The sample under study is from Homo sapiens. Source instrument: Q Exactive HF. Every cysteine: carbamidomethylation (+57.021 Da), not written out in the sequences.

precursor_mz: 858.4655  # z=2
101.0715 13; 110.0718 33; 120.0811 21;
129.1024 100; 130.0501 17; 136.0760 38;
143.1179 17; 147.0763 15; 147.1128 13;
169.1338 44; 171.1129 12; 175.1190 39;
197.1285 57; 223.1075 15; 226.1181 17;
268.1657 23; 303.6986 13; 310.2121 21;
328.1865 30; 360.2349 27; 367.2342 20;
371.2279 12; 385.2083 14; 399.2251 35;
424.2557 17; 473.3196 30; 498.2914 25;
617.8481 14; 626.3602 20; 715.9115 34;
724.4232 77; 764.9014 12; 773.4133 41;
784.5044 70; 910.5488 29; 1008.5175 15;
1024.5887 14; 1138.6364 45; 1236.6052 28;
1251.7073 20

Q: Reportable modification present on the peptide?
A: Yes, specifically phosphorylation on S9.

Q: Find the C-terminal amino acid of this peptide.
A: Arginine (R)

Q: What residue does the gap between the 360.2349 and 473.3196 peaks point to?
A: They sit 113.0847 apart, and that matches leucine or isoleucine (L/I) (residue mass 113.0841).

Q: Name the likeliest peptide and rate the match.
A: VAPVINNGS[Phospho]PTILGKR (confidence 99%)

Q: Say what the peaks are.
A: 143.1179 (a2) | 169.1338 (int. PV-CO) | 171.1129 (b2) | 175.1190 (y1) | 197.1285 (int. PV) | 268.1657 (b3) | 310.2121 (int. PVI) | 360.2349 (y3) | 367.2342 (b4) | 424.2557 (int. PVIN) | 473.3196 (y4) | 626.3602 (y12-H3PO4++) | 724.4232 (y14-H3PO4++) | 764.9014 (y14-NH3++) | 773.4133 (y14++) | 784.5044 (y7) | 910.5488 (y9-H3PO4) | 1008.5175 (y9) | 1024.5887 (y10-H3PO4) | 1138.6364 (y11-H3PO4) | 1236.6052 (y11) | 1251.7073 (y12-H3PO4)

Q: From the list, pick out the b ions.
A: b2, b3 and b4.

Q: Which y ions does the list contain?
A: y1, y3, y4, y7, y9, y11 and y14.

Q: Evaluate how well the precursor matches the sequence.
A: The mass error is +1.9 ppm, as the calculated m/z is 858.4638.

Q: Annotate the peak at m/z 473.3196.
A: The signal at m/z 473.3196 corresponds to y4, namely the last 4 residues (LGKR), charge 1+.